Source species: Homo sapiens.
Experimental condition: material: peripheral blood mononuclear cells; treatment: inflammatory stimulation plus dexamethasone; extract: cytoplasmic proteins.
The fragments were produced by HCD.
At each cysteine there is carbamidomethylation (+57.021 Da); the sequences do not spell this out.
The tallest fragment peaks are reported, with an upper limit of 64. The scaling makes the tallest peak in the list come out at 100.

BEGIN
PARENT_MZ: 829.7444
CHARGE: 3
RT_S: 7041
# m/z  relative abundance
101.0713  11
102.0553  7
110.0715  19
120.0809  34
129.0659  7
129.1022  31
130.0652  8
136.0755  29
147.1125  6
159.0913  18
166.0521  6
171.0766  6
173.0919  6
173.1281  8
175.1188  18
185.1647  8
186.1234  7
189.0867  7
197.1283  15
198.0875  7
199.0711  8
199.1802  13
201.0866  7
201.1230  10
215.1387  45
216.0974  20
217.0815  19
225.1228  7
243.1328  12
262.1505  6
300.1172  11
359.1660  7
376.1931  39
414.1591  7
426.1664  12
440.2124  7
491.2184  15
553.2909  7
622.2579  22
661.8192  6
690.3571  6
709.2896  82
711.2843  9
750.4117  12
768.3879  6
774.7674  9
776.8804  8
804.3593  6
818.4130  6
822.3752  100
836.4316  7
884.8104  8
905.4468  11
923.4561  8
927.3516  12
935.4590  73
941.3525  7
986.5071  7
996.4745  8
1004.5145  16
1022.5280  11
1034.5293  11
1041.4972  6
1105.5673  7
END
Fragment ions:
ion	m/z
y1	175.1188
y2	262.1505
y3	376.1931
y4	491.2184
y5	622.2579
y6	709.2896
y7	822.3752
y8	935.4590
y9	1034.5293
b2	243.1328
b7	836.4316
b8	923.4561
b9	1022.5280
b14 2+	776.8804
y3-NH3	359.1660
y7-H2O	804.3593
b2-H2O	225.1228
b4-H2O	440.2124
b5-H2O	553.2909
b6-H2O	690.3571
b7-H2O	818.4130
b8-H2O	905.4468
b9-H2O	1004.5145
b10-H2O	1105.5673
b12-NH3 2+	661.8192
a1	102.0553
a2	215.1387
int(IS-CO)	173.1281
int(TD-CO)	189.0867
int(SQ-H2O)	198.0875
int(TD-H2O)	199.0711
int(IS)	201.1230
int(SQ)	216.0974
int(TD)	217.0815
imm Q	101.0713
imm H	110.0715
Matches:
* EISQIHQSVTDTNVILSMDNSR [99%]
Formula: C102H171N31O39S | Matched intensity: 68% | Cleavages seen: 13 of 21 | Protein's organism: Homo sapiens | Observed mass: 2486.211 Da | Order not fixed by the main ion series: E1-I2, S3-Q7, T10-N13